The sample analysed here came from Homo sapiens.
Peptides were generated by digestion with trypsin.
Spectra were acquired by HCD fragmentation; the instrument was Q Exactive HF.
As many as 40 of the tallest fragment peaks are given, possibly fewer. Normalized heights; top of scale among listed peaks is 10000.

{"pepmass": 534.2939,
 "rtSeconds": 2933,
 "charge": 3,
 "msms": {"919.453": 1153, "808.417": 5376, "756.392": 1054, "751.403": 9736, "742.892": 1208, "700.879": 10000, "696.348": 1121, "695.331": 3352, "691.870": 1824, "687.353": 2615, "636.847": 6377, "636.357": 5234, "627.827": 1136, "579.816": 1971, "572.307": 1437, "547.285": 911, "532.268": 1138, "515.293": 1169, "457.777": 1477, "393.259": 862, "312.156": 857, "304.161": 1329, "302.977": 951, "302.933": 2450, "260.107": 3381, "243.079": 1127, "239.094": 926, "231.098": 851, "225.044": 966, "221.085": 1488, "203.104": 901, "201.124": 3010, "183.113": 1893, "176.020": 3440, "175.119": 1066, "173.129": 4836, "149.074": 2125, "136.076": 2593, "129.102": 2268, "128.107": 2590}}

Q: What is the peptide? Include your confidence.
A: VTELEDEVRNLRK [99%]

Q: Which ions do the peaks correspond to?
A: y6++ 393.259, y7++ 457.777, y8++ 515.293, y9++ 579.816, y10++ 636.357, y11++ 700.879, y12++ 751.403, b2 201.124, y1-H2O 129.102, y11-H2O++ 691.870, y12-NH3++ 742.892, b2-H2O 183.113, b3-H2O 312.156, a2 173.129, internal TE-CO 203.104, internal TE 231.098

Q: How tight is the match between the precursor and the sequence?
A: Compared with the calculated m/z (534.2933), the error amounts to +1.1 ppm.